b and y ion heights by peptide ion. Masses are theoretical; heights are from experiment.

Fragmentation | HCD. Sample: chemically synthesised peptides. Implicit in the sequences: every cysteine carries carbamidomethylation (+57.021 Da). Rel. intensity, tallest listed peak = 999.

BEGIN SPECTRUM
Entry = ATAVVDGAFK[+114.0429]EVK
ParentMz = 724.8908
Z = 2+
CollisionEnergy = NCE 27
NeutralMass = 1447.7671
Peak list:
#1 147.113 = 70 = y1
#2 173.092 = 70 = b2
#3 244.129 = 150 = b3
#4 246.181 = 50 = y2
#5 343.198 = 450 = b4
#6 375.224 = 50 = y3
#7 442.266 = 80 = b5
#8 504.261 = 20 = y8^2
#9 553.796 = 90 = y9^2
#10 557.293 = 40 = b6
#11 603.330 = 90 = y10^2
#12 617.362 = 80 = y4
#13 638.848 = 90 = y11^2
#14 685.352 = 30 = b8
#15 689.372 = 40 = y12^2
#16 764.430 = 140 = y5
#17 832.420 = 20 = b9
#18 835.467 = 80 = y6
#19 892.489 = 390 = y7
#20 1007.516 = 929 = y8
#21 1074.558 = 20 = b10
#22 1106.584 = 999 = y9
#23 1203.600 = 20 = b11
#24 1205.652 = 160 = y10
#25 1276.690 = 90 = y11
#26 1302.669 = 30 = b12
END SPECTRUM

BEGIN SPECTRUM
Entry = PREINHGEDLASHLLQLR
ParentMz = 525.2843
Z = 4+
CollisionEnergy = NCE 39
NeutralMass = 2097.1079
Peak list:
#1 175.119 = 288 = y1
#2 254.161 = 76 = b2
#3 288.203 = 91 = y2
#4 374.198 = 91 = b6^2
#5 383.204 = 76 = b3
#6 390.248 = 136 = y6^2
#7 402.709 = 151 = b7^2
#8 416.262 = 257 = y3
#9 433.764 = 61 = y7^2
#10 467.230 = 182 = b8^2
#11 469.283 = 45 = y8^2
#12 486.236 = 45 = b13^3
#13 496.288 = 76 = b4
#14 496.935 = 15 = y13^3
#15 524.744 = 999 = b9^2
#16 525.825 = 30 = y9^2
#17 529.346 = 923 = y4
#18 581.286 = 348 = b10^2
#19 583.338 = 76 = y10^2
#20 610.331 = 590 = b5
#21 616.805 = 242 = b11^2
#22 642.430 = 726 = y5
#23 660.321 = 151 = b12^2
#24 676.370 = 76 = y12^2
#25 747.390 = 76 = b6
#26 779.489 = 151 = y6
#27 804.411 = 15 = b7
#28 866.521 = 166 = y7
#29 933.454 = 30 = b8
#30 937.558 = 106 = y8
#31 1048.481 = 45 = b9
END SPECTRUM

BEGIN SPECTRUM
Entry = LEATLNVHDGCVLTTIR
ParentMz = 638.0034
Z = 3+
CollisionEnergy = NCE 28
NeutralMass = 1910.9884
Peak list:
#1 175.119 = 40 = y1
#2 243.134 = 430 = b2
#3 314.171 = 60 = b3
#4 389.251 = 30 = y3
#5 490.298 = 80 = y4
#6 586.298 = 140 = y10^2
#7 603.382 = 80 = y5
#8 635.832 = 60 = y11^2
#9 692.854 = 180 = y12^2
#10 702.451 = 30 = y6
#11 749.396 = 190 = y13^2
#12 799.920 = 270 = y14^2
#13 835.438 = 999 = y15^2
#14 862.482 = 10 = y7
#15 899.959 = 260 = y16^2
#16 919.503 = 100 = y8
#17 1034.530 = 150 = y9
#18 1171.589 = 170 = y10
#19 1270.657 = 10 = y11
END SPECTRUM

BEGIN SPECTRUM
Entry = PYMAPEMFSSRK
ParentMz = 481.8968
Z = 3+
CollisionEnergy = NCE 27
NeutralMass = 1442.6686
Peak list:
#1 147.113 = 20 = y1
#2 239.143 = 50 = y4^2
#3 261.123 = 260 = b2
#4 303.214 = 10 = y2
#5 312.677 = 210 = y5^2
#6 378.197 = 180 = y6^2
#7 390.246 = 100 = y3
#8 392.164 = 170 = b3
#9 442.718 = 20 = y7^2
#10 463.201 = 509 = b4
#11 477.278 = 719 = y4
#12 491.245 = 999 = y8^2
#13 526.763 = 410 = y9^2
#14 560.254 = 70 = b5
#15 592.284 = 539 = y10^2
#16 624.346 = 739 = y5
#17 673.815 = 390 = y11^2
#18 689.296 = 460 = b6
#19 755.387 = 300 = y6
#20 820.337 = 160 = b7
#21 884.429 = 80 = y7
#22 981.482 = 220 = y8
#23 1052.519 = 70 = y9
END SPECTRUM

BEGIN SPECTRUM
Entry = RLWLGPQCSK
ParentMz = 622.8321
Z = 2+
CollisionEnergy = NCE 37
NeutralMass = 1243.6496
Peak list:
#1 147.113 = 210 = y1
#2 234.145 = 310 = y2
#3 270.192 = 90 = b2
#4 313.692 = 40 = b5^2
#5 362.219 = 30 = b6^2
#6 394.175 = 370 = y3
#7 426.248 = 20 = b7^2
#8 456.272 = 200 = b3
#9 506.263 = 20 = b8^2
#10 522.234 = 20 = y4
#11 569.356 = 400 = b4
#12 619.287 = 130 = y5
#13 626.377 = 999 = b5
#14 676.308 = 220 = y6
#15 723.430 = 90 = b6
#16 789.392 = 70 = y7
#17 851.489 = 480 = b7
#18 975.472 = 30 = y8
#19 1011.519 = 90 = b8
#20 1088.556 = 10 = y9
#21 1098.551 = 60 = b9
END SPECTRUM

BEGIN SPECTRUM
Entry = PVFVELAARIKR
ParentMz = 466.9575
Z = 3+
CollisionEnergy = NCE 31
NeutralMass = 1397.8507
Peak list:
#1 175.119 = 80 = y1
#2 197.128 = 130 = b2
#3 344.197 = 30 = b3
#4 414.282 = 50 = y7^2
#5 478.804 = 70 = y8^2
#6 528.338 = 140 = y9^2
#7 601.872 = 999 = y10^2
#8 651.406 = 290 = y11^2
END SPECTRUM

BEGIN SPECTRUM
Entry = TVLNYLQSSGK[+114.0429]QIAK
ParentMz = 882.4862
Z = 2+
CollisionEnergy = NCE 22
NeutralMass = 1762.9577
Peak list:
#1 147.113 = 130 = y1
#2 201.123 = 260 = b2
#3 218.150 = 330 = y2
#4 314.207 = 160 = b3
#5 331.234 = 180 = y3
#6 428.250 = 230 = b4
#7 459.293 = 210 = y4
#8 587.333 = 50 = y10^2
#9 591.314 = 390 = b5
#10 668.865 = 70 = y11^2
#11 701.430 = 70 = y5
#12 704.398 = 200 = b6
#13 717.373 = 90 = b12^2
#14 725.886 = 450 = y12^2
#15 758.452 = 310 = y6
#16 773.915 = 150 = b13^2
#17 782.428 = 999 = y13^2
#18 809.433 = 60 = b14^2
#19 831.962 = 40 = y14^2
#20 832.456 = 210 = b7
#21 845.484 = 410 = y7
#22 919.488 = 100 = b8
#23 932.516 = 969 = y8
#24 1006.520 = 50 = b9
#25 1060.575 = 879 = y9
#26 1173.659 = 709 = y10
#27 1305.680 = 100 = b11
#28 1336.722 = 270 = y11
#29 1433.738 = 90 = b12
#30 1450.765 = 200 = y12
#31 1546.822 = 140 = b13
#32 1563.849 = 70 = y13
#33 1617.859 = 60 = b14
END SPECTRUM

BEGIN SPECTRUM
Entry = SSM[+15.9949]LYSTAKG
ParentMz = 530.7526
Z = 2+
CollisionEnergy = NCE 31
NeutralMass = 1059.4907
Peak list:
#1 175.071 = 250 = b2
#2 204.134 = 290 = y2
#3 275.171 = 150 = y3
#4 322.107 = 480 = b3
#5 376.219 = 150 = y4
#6 435.191 = 180 = b4
#7 443.721 = 330 = y8^2
#8 463.251 = 599 = y5
#9 487.237 = 120 = y9^2
#10 598.254 = 70 = b5
#11 626.314 = 999 = y6
#12 739.398 = 759 = y7
#13 886.434 = 330 = y8
#14 973.466 = 40 = y9
END SPECTRUM